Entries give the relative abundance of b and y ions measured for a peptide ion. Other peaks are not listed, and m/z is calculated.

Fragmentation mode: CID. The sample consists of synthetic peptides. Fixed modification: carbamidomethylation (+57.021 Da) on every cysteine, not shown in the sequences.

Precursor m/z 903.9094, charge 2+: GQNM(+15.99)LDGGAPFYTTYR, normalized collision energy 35
```
300.130/1 [b3]
338.182/2 [y2]
439.230/6 [y3]
447.166/2 [b4]
509.753/1 [y8++]
538.264/1 [y9++]
540.278/15 [y4]
560.250/2 [b5]
624.288/1 [y11++]
675.277/9 [b6]
703.341/12 [y5]
732.298/2 [b7]
754.348/2 [y13++]
789.320/3 [b8]
811.369/11 [y14++]
850.409/2 [y6]
860.357/26 [b9]
875.399/1 [y15++]
947.462/100 [y7]
957.409/1 [b10]
1018.499/14 [y8]
1075.521/10 [y9]
1104.478/5 [b11]
1132.542/33 [y10]
1247.569/24 [y11]
1267.541/8 [b12]
1360.653/9 [y12]
1368.589/4 [b13]
1469.637/2 [b14]
1507.689/1 [y13]
1621.732/1 [y14]
1632.700/2 [b15]
```

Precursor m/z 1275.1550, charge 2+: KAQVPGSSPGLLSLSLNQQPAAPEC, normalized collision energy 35
```
405.144/64 [y3]
427.266/20 [b4]
476.181/20 [y4]
524.319/1 [b5]
547.218/1 [y5]
568.327/1 [b12++]
581.341/2 [b6]
644.271/100 [y6]
668.373/8 [b7]
668.385/8 [b14++]
755.405/35 [b8]
768.443/1 [b16++]
772.329/12 [y7]
825.465/1 [b17++]
852.457/2 [b9]
889.494/2 [b18++]
900.388/7 [y8]
909.479/6 [b10]
953.523/6 [b19++]
1014.431/11 [y9]
1022.563/22 [b11]
1037.568/8 [b21++]
1073.087/54 [b22++]
1121.613/2 [b23++]
1127.515/6 [y10]
1135.647/48 [b12]
1186.134/23 [b24++]
1214.547/20 [y11]
1222.679/15 [b13]
1327.631/6 [y12]
1335.763/47 [b14]
1414.663/17 [y13]
1422.795/13 [b15]
1527.747/7 [y14]
1535.879/24 [b16]
1640.831/1 [y15]
1649.922/14 [b17]
1697.853/1 [y16]
1777.981/23 [b18]
1794.906/32 [y17]
1881.938/6 [y18]
1906.039/95 [b19]
1968.969/1 [y19]
```

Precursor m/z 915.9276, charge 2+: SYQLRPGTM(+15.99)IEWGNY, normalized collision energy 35
```
296.124/3 [y2]
353.146/3 [y3]
379.161/4 [b3]
452.238/1 [b8++]
492.245/4 [b4]
539.225/16 [y4]
582.298/1 [b10++]
648.346/100 [b5]
668.267/7 [y5]
670.309/3 [y11++]
726.851/3 [y12++]
739.858/24 [b12++]
745.399/4 [b6]
768.369/11 [b13++]
781.352/5 [y6]
790.880/7 [y13++]
802.421/3 [b7]
825.391/46 [b14++]
872.412/5 [y14++]
903.468/3 [b8]
928.387/1 [y7]
1029.435/1 [y8]
1050.504/6 [b9]
1086.456/4 [y9]
1163.588/16 [b10]
1183.509/78 [y10]
1292.630/32 [b11]
1339.610/12 [y11]
1452.694/4 [y12]
1478.710/14 [b12]
1535.731/4 [b13]
1580.753/1 [y13]
1743.816/1 [y14]
```

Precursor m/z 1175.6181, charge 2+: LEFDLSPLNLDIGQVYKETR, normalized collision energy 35
```
390.202/1 [b3]
405.209/5 [y3]
505.229/3 [b4]
533.304/7 [y4]
618.313/3 [b5]
661.359/1 [y11++]
696.367/17 [y5]
705.345/5 [b6]
718.381/4 [y12++]
774.923/1 [y13++]
795.436/11 [y6]
802.398/2 [b7]
823.449/38 [y14++]
866.965/22 [y15++]
915.482/8 [b8]
923.495/69 [y7]
923.507/69 [y16++]
973.517/2 [b17++]
980.516/56 [y8]
981.021/56 [y17++]
1029.525/5 [b9]
1038.038/3 [b18++]
1054.555/38 [y18++]
1088.562/6 [b19++]
1093.600/100 [y9]
1142.609/13 [b10]
1208.627/42 [y10]
1257.636/17 [b11]
1321.711/22 [y11]
1370.720/5 [b12]
1427.742/1 [b13]
1435.754/22 [y12]
1548.838/6 [y13]
1555.800/1 [b14]
1645.891/73 [y14]
1654.869/4 [b15]
1732.923/20 [y15]
1817.932/1 [b16]
1846.007/2 [y16]
1946.027/1 [b17]
1961.034/1 [y17]
```

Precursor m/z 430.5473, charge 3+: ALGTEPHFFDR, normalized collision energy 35
```
175.119/1 [y1]
185.128/8 [b2]
242.150/1 [b3]
290.146/1 [y2]
343.198/1 [b4]
353.680/1 [b7++]
361.174/1 [y5++]
409.701/4 [y6++]
437.214/1 [y3]
472.240/1 [b5]
474.222/1 [y7++]
524.746/1 [y8++]
553.257/100 [y9++]
558.261/1 [b10++]
584.283/1 [y4]
609.799/2 [y10++]
706.352/1 [b7]
721.342/1 [y5]
818.394/1 [y6]
947.437/1 [y7]
```

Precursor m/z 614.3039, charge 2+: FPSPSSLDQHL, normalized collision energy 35
```
245.128/23 [b2]
269.161/12 [y2]
313.169/1 [y5++]
332.160/30 [b3]
356.685/1 [y6++]
397.219/26 [y3]
400.201/2 [y7++]
429.213/2 [b4]
448.727/37 [y8++]
492.243/59 [y9++]
512.246/15 [y4]
516.245/3 [b5]
540.770/76 [y10++]
548.757/100 [b10++]
603.277/2 [b6]
625.330/8 [y5]
712.362/17 [y6]
716.361/5 [b7]
799.394/16 [y7]
831.388/87 [b8]
896.447/94 [y8]
959.447/31 [b9]
983.479/62 [y9]
1080.532/4 [y10]
1096.506/4 [b10]
```

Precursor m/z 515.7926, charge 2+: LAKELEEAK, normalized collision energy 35
```
147.113/1 [y1]
185.128/6 [b2]
218.150/13 [y2]
278.179/1 [b5++]
295.163/1 [y5++]
313.223/4 [b3]
347.193/12 [y3]
407.221/2 [b7++]
423.732/100 [y7++]
442.266/17 [b4]
459.251/37 [y8++]
476.235/12 [y4]
555.350/7 [b5]
589.319/24 [y5]
684.393/20 [b6]
718.362/48 [y6]
813.435/19 [b7]
846.457/29 [y7]
884.472/14 [b8]
917.494/6 [y8]
```

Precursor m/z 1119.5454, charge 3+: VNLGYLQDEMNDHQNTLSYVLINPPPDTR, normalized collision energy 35
```
327.203/1 [b3]
384.224/1 [b4]
391.194/1 [y3]
455.243/2 [y8++]
488.246/3 [y4]
547.287/3 [b5]
561.319/2 [y10++]
585.299/11 [y5]
642.851/1 [y11++]
660.372/2 [b6]
682.352/100 [y6]
686.367/1 [y12++]
742.909/2 [y13++]
765.338/1 [b13++]
788.430/3 [b7]
793.433/2 [y14++]
796.395/50 [y7]
829.367/4 [b14++]
850.454/3 [y15++]
886.389/4 [b15++]
903.457/5 [b8]
909.479/16 [y8]
914.484/3 [y16++]
936.913/6 [b16++]
993.455/9 [b17++]
1022.563/23 [y9]
1032.500/10 [b9]
1040.526/5 [y18++]
1097.548/8 [y19++]
1121.631/1 [y10]
1163.068/4 [y20++]
1163.540/3 [b10]
1227.589/3 [y21++]
1277.583/5 [b11]
1285.103/9 [y22++]
1349.132/4 [y23++]
1371.727/7 [y12]
1392.610/4 [b12]
1405.674/7 [y24++]
1435.195/2 [b25++]
1483.721/1 [b26++]
1484.811/2 [y13]
1487.206/4 [y25++]
1529.669/1 [b13]
1541.235/4 [b27++]
1572.259/2 [y27++]
1585.858/1 [y14]
1629.280/1 [y28++]
1657.728/2 [b14]
1699.901/1 [y15]
1771.770/1 [b15]
1827.960/3 [y16]
1872.818/1 [b16]
1965.019/1 [y17]
1985.902/1 [b17]
```

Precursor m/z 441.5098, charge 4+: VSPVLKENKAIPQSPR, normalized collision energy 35
```
136.589/1 [y2++]
175.119/1 [y1]
180.106/1 [y3++]
187.108/4 [b2]
272.172/1 [y2]
284.160/1 [b3]
292.661/2 [y5++]
299.515/1 [y8+++]
349.203/1 [y6++]
359.204/1 [y3]
377.229/1 [b7++]
380.544/1 [y10+++]
383.229/1 [b4]
384.722/1 [y7++]
393.908/1 [b11+++]
423.242/1 [y11+++]
426.259/1 [b12+++]
434.250/1 [b8++]
448.769/1 [y8++]
460.937/1 [y12+++]
468.945/1 [b13+++]
487.262/1 [y4]
493.960/1 [y13+++]
496.313/1 [b5]
498.298/1 [b9++]
505.791/1 [y9++]
526.310/100 [y14+++]
530.307/1 [b15+++]
555.321/5 [y15+++]
570.312/1 [y10++]
584.315/1 [y5]
590.358/1 [b11++]
634.359/1 [y11++]
690.902/1 [y12++]
697.399/1 [y6]
702.914/1 [b13++]
740.436/1 [y13++]
753.451/1 [b7]
768.436/1 [y7]
896.531/1 [y8]
995.588/1 [b9]
```

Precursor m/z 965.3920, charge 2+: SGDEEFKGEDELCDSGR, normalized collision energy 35
```
319.172/15 [y3]
389.130/2 [b4]
434.199/4 [y4]
476.195/1 [y8++]
490.204/1 [b9++]
518.173/6 [b5]
540.717/1 [y9++]
547.717/1 [b10++]
569.227/1 [y10++]
594.230/9 [y5]
612.239/1 [b11++]
633.275/3 [y11++]
665.241/8 [b6]
706.809/7 [y12++]
707.314/22 [y6]
748.796/1 [b13++]
793.336/4 [b7]
806.309/1 [b14++]
836.357/65 [y7]
850.358/5 [b8]
878.336/1 [b16++]
921.876/1 [y16++]
951.384/18 [y8]
979.400/5 [b9]
1080.426/10 [y9]
1094.427/20 [b10]
1137.448/100 [y10]
1223.470/4 [b11]
1265.543/24 [y11]
1336.554/3 [b12]
1412.611/13 [y12]
1496.585/1 [b13]
1541.654/1 [y13]
1611.612/12 [b14]
1670.696/1 [y14]
1698.644/1 [b15]
1755.665/1 [b16]
1785.723/1 [y15]
```

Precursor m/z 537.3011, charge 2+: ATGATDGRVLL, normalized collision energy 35
```
173.092/5 [b2]
230.114/3 [b3]
245.186/16 [y2]
301.151/14 [b4]
336.706/1 [y6++]
344.254/4 [y3]
365.678/4 [b8++]
387.229/2 [y7++]
402.198/8 [b5]
415.212/21 [b9++]
422.748/5 [y8++]
451.259/9 [y9++]
471.754/100 [b10++]
500.355/3 [y4]
501.783/9 [y10++]
517.225/7 [b6]
557.377/18 [y5]
574.247/1 [b7]
672.404/26 [y6]
730.348/11 [b8]
773.452/41 [y7]
829.416/41 [b9]
844.489/3 [y8]
901.510/25 [y9]
942.500/14 [b10]
1002.558/1 [y10]
```

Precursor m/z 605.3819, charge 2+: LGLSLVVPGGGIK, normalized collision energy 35
```
171.113/1 [b2]
260.197/1 [y2]
284.197/4 [b3]
314.195/3 [y7++]
317.218/1 [y3]
371.229/9 [b4]
374.240/1 [y4]
420.271/1 [y9++]
431.261/4 [y5]
463.787/2 [y10++]
484.313/33 [b5]
520.329/8 [y11++]
528.314/79 [y6]
548.840/5 [y12++]
583.381/45 [b6]
627.382/83 [y7]
682.450/43 [b7]
726.451/100 [y8]
779.503/2 [b8]
836.524/1 [b9]
839.535/20 [y9]
893.545/1 [b10]
926.567/19 [y10]
950.567/1 [b11]
1039.651/1 [y11]
1063.651/3 [b12]
1096.672/1 [y12]
```